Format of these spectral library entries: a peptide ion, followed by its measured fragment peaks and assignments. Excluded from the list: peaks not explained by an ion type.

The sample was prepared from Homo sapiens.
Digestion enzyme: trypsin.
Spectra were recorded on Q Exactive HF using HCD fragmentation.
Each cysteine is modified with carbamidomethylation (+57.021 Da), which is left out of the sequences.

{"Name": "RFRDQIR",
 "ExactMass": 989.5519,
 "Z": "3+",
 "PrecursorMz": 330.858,
 "data": {"175.119": [1.00, "y1"], "230.644": [0.19, "b3^2"], "288.155": [0.71, "b4^2"], "288.203": [0.20, "y2"], "304.177": [0.28, "b2"], "325.182": [0.25, "precursor-17^3"], "352.188": [0.29, "b5^2"], "399.236": [0.27, "y3-17"], "416.263": [0.47, "y3"], "417.735": [0.83, "y6^2"], "531.297": [0.49, "y4"]}}
Certainty: almost certain

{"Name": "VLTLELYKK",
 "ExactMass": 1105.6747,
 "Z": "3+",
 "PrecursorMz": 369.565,
 "data": {"129.102": [0.53, "y1-18"], "130.087": [0.11, "y1-17"], "136.076": [0.23, "immonium Y"], "147.113": [0.11, "y1"], "185.165": [0.62, "a2"], "187.144": [1.00, "internal LT-28"], "197.130": [0.05, "internal LT-18"], "213.160": [0.12, "b2"], "215.139": [0.30, "internal LT"], "243.135": [0.16, "internal LE"], "257.197": [0.04, "y2-18"], "275.208": [0.16, "y2"], "292.167": [0.15, "internal YK"], "344.183": [0.11, "internal TLE"], "397.246": [0.06, "y6^2"], "438.273": [0.17, "y3"], "447.771": [0.19, "y7^2"], "457.264": [0.04, "internal LTLE"], "551.359": [0.26, "y4"], "662.387": [0.15, "y5-18"], "680.397": [0.69, "y5"], "793.477": [0.30, "y6"], "894.528": [0.14, "y7"]}}
Certainty: almost certain

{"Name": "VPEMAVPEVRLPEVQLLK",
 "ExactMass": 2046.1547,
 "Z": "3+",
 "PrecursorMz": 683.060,
 "data": {"129.102": [0.56, "y1-18"], "147.112": [0.27, "y1"], "169.133": [0.18, "a2"], "197.128": [0.19, "b2"], "199.108": [0.33, "internal PE-28"], "227.102": [0.64, "internal PE"], "260.197": [0.23, "y2"], "326.171": [0.10, "b3"], "358.141": [0.27, "internal PEM"], "429.181": [0.18, "internal PEMA"], "528.246": [0.28, "b5"], "597.878": [0.32, "y10^2"], "650.033": [0.65, "y17^3"], "710.929": [0.95, "y12^2"], "760.455": [0.26, "y13^2"], "795.982": [0.60, "y14^2"], "861.502": [1.00, "y15^2"], "926.023": [0.66, "y16^2"]}}
Certainty: almost certain

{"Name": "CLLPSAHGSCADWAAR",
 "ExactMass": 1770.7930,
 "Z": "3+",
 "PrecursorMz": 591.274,
 "data": {"133.043": [0.09, "a1"], "175.120": [0.12, "y1"], "246.128": [1.00, "a2"], "274.123": [0.41, "b2"], "387.207": [0.16, "b3"], "393.189": [0.08, "internal PSAH"], "503.274": [0.23, "y4"], "565.745": [0.31, "y10^2"], "601.262": [0.10, "y11^2"], "644.779": [0.11, "y12^2"], "684.295": [0.08, "y13-18^2"], "693.306": [0.75, "y13^2"], "749.847": [0.30, "y14^2"], "849.372": [0.07, "y7"], "993.420": [0.50, "y9"], "1130.480": [0.12, "y10"]}}
Certainty: almost certain

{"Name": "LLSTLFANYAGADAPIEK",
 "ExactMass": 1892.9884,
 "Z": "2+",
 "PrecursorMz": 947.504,
 "data": {"129.102": [0.08, "y1-18"], "136.076": [0.10, "immonium Y"], "199.181": [0.30, "a2"], "227.176": [0.31, "b2"], "258.145": [0.10, "y2-18"], "276.156": [0.14, "y2"], "284.161": [0.32, "internal LST-18"], "296.197": [0.07, "b3-18"], "302.172": [0.11, "internal LST"], "340.188": [0.10, "internal PIE"], "397.245": [0.31, "b4-18"], "415.257": [0.19, "b4"], "468.283": [0.04, "y4-18"], "486.293": [1.00, "y4"], "500.344": [0.09, "a5"], "510.328": [0.08, "b5-18"], "528.336": [0.08, "b5"], "557.330": [0.70, "y5"], "672.356": [0.24, "y6"], "743.388": [0.13, "y7"], "800.415": [0.59, "y8"], "871.452": [0.70, "y9"], "1034.518": [0.47, "y10"], "1148.559": [0.60, "y11"], "1219.597": [0.75, "y12"], "1366.666": [0.84, "y13"], "1479.753": [0.20, "y14"]}}
Certainty: almost certain